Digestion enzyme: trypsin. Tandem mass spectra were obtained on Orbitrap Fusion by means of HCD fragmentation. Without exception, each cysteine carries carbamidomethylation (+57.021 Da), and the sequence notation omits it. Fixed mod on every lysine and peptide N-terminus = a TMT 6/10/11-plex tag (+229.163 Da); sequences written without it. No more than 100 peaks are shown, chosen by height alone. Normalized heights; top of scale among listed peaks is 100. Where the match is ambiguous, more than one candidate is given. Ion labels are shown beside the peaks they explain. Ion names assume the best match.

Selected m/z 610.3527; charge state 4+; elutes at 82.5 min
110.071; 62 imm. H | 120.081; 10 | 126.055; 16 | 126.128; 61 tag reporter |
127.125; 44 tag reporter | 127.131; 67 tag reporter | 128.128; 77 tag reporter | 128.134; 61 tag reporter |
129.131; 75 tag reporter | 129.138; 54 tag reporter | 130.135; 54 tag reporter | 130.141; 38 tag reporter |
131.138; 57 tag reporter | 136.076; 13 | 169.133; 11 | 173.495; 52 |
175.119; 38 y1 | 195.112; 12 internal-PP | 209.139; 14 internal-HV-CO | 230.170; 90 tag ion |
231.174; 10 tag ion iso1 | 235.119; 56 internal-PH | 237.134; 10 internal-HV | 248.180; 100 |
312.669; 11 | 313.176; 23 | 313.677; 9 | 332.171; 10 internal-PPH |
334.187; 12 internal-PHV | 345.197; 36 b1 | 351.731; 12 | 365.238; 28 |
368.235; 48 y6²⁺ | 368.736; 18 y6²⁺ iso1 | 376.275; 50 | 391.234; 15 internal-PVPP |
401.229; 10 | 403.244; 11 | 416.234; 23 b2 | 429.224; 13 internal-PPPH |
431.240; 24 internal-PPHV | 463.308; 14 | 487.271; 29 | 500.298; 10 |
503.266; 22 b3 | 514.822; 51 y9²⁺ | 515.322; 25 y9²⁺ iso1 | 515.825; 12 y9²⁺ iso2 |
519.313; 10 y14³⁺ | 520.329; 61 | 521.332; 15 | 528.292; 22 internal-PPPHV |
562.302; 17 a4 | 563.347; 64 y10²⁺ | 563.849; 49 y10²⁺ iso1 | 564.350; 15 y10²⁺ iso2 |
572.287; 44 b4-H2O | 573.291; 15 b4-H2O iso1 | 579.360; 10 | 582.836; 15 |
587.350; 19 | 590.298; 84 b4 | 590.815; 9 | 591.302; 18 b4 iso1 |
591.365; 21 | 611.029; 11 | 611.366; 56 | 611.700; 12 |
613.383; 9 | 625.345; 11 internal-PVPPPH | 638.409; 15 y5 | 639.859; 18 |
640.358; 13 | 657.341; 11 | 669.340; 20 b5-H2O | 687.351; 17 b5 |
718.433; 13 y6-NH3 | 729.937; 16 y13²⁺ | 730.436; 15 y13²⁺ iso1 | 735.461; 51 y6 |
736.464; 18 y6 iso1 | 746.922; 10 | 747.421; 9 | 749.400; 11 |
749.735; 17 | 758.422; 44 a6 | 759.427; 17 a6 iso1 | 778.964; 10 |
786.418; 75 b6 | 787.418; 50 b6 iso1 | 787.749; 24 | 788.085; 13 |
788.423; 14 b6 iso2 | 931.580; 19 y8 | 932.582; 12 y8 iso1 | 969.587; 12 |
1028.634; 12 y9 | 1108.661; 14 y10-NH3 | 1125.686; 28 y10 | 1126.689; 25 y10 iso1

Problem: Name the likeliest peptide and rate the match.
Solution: {"DASSPVPPPHVPPPVPPLRPR": 0.99}

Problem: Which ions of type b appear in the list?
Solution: b1, b2, b3, b4, b5 and b6.

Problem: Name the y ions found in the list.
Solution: y1, y5, y6, y8, y9, y10, y13 and y14.

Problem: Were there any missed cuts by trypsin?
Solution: No.

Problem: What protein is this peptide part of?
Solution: Sorbin and SH3 domain-containing protein 2 (SORBS2, P28220), residues 82 to 102; the same sequence is also encoded elsewhere (other genes: 26).